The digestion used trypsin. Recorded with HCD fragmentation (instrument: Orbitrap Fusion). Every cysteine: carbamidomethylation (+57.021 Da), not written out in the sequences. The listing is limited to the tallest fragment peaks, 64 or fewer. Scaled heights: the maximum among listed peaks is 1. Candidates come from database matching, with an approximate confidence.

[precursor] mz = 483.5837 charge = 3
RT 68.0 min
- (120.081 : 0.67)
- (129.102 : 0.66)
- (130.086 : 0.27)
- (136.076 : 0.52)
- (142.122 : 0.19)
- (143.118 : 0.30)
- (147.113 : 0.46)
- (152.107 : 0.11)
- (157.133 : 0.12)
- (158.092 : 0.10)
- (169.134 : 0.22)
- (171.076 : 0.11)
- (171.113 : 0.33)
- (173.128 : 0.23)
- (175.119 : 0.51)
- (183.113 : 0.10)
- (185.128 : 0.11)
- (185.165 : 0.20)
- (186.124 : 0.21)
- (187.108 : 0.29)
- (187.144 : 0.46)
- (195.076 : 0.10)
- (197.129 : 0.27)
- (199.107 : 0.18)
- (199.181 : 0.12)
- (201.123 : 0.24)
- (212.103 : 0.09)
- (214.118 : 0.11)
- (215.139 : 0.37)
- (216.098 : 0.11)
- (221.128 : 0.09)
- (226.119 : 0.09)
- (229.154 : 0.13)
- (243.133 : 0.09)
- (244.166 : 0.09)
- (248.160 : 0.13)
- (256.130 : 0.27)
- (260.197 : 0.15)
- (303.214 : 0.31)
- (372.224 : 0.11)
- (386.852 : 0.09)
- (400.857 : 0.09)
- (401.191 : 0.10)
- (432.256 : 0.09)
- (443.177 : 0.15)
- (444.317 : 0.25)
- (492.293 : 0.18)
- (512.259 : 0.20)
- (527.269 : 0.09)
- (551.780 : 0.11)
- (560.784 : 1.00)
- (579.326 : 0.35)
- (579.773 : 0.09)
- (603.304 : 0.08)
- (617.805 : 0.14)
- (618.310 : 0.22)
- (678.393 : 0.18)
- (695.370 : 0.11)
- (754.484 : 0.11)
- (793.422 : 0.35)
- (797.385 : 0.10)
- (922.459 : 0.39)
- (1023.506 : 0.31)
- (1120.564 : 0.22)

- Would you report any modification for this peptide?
  Yes; deamidation on Q6.

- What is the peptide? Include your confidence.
  - LTNPTQ[Deamidated]DVFEKR (prob. 0.99)

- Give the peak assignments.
  120.08: imm F; 158.09: y1-NH3+; 171.11: internal PT-CO; 175.12: y1+; 187.14: a2+; 197.13: b2-H2O+; 199.11: internal PT; 212.10: internal NP; 215.14: b2+; 216.10: internal TN; 303.21: y2+; 432.26: y3+; 443.18: internal PTQ[Deamidated]D; 512.26: y8++; 551.78: y9-H2O++; 560.78: y9++; 579.33: y4+; 617.81: y10++; 678.39: y5+; 793.42: y6+; 922.46: y7+; 1023.51: y8+; 1120.56: y9+

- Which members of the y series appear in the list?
  y1, y2, y3, y4, y5, y6, y7, y8, y9 and y10.